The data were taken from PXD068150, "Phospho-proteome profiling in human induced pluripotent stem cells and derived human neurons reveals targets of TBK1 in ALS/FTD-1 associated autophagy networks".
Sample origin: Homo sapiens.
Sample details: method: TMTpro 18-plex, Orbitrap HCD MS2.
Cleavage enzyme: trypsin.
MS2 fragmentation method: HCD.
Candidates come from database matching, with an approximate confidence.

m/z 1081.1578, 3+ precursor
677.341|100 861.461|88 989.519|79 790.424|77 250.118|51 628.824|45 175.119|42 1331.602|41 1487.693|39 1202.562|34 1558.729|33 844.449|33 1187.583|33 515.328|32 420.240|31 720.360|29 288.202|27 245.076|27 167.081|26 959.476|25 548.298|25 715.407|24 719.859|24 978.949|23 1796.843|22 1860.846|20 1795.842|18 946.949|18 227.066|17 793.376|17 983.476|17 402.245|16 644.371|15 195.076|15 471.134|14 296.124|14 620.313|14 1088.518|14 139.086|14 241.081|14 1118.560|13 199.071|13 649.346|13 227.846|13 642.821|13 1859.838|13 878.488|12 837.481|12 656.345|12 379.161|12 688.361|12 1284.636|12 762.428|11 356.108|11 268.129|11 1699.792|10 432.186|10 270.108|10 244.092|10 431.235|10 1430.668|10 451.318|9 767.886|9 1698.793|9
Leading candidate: (tmtpro)-DQELAQES(ph)PPGM(ox)AGVENEDEAELNLR
Conf.: confident, 99%
Other contenders: -
Modified residues: a TMTpro tag on the N-terminus, phosphorylation on S8 and oxidation on M12
Elemental formula: C124[13C]7H211N34[15N]2O55PS
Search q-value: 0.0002
Protein: Nestin (NES, P48681)
Protein's organism: Homo sapiens
Measured neutral mass: 3240.452 Da
Order not shown by the fragments: P10-M12
Fragment annotation: y1 +R = 175.119, y2 +L = 288.202, y3 +N = 402.245, y4 +L = 515.328, y5 +E = 644.371, y6 +A = 715.407, y7 +E = 844.449, y8 +D = 959.476, y9 +E = 1088.518, y10 +N = 1202.562, y11 +E = 1331.602, y12 +V = 1430.668, y13 +G = 1487.693, y14 +A = 1558.729, y17 +PGM(ox) = 1859.838, y18²⁺ +P = 978.949, b1 +(tmtpro)-D = 420.240, b2 +Q = 548.298, b3 +E = 677.341, b4 +L = 790.424, b5 +A = 861.461, b6 +Q = 989.519, b7 +E = 1118.560, y16-CH4SO = 1698.793, y17-CH4SO = 1795.842, y18-CH4SO²⁺ = 946.949, b8-H3PO4 = 1187.583, b9-H3PO4 = 1284.636, a3 = 649.346, a4 = 762.428, int(ED-H2O) = 227.066, int(EN) = 244.092, int(ED) = 245.076, y16-CH4SO 13C = 1699.792, y17-CH4SO 13C = 1796.843, y17 13C = 1860.846